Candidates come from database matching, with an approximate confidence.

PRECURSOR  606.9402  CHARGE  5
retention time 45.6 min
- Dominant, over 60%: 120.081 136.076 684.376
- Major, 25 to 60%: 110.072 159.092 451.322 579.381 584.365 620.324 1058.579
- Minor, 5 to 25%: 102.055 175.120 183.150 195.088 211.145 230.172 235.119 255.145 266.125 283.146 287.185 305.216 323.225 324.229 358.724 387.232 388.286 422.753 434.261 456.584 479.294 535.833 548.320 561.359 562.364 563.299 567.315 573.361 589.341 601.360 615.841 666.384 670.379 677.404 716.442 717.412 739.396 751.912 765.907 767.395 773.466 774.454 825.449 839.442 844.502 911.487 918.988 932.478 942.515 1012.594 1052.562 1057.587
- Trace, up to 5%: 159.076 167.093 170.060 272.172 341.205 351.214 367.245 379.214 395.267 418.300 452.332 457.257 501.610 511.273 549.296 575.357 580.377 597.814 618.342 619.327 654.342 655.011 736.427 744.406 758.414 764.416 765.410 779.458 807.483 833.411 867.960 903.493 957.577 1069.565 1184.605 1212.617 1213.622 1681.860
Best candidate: [+304.2071]-EEGFPIRPHYFWPLLAGHQK[+304.2071] (confidence 99%)
Mods: a TMTpro tag on the N-terminus and a TMTpro tag on K20; Formula: C133[13C]14H214N32[15N]4O33; Calculated monoisotopic mass: 3029.6525 Da; Error: +4.0 ppm; Share of listed intensity explained: 69%; Bond coverage: 17 of 19; From protein: Leucine-rich PPR motif-containing protein, mitochondrial (Lrpprc, Q6PB66); Protein positions: 431-450; Protein's organism: Mus musculus
Marked peaks:
451.32 → y1
579.38 → y2
716.44 → y3
358.72 → y3 2+
773.47 → y4
387.23 → y4 2+
844.50 → y5
422.75 → y5 2+
957.58 → y6
479.29 → y6 2+
535.83 → y7 2+
584.37 → y8 2+
677.40 → y9 2+
434.26 → b1
563.30 → b2
620.32 → b3
767.40 → b4
567.32 → b7 2+
615.84 → b8 2+
684.38 → b9 2+
456.58 → b9 3+
765.91 → b10 2+
839.44 → b11 2+
932.48 → b12 2+
654.34 → b13 3+
739.40 → a4
167.09 → int. GH-CO
183.15 → int. PI-CO
195.09 → int. GH
211.15 → int. PI
235.12 → int. PH
266.13 → int. HQ
324.23 → int. PLL
367.25 → int. PIR
395.27 → int. PLLA
601.36 → int. PIRPH
102.06 → imm. E
110.07 → imm. H
120.08 → imm. F
136.08 → imm. Y
159.09 → imm. W
305.22 → intact tag

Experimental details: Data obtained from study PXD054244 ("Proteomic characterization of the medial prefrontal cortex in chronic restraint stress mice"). Taxon: Mus musculus. Experimental condition: material: medial prefrontal cortex. Proteins were cut into peptides with trypsin. Spectra were acquired on Orbitrap Fusion Lumos.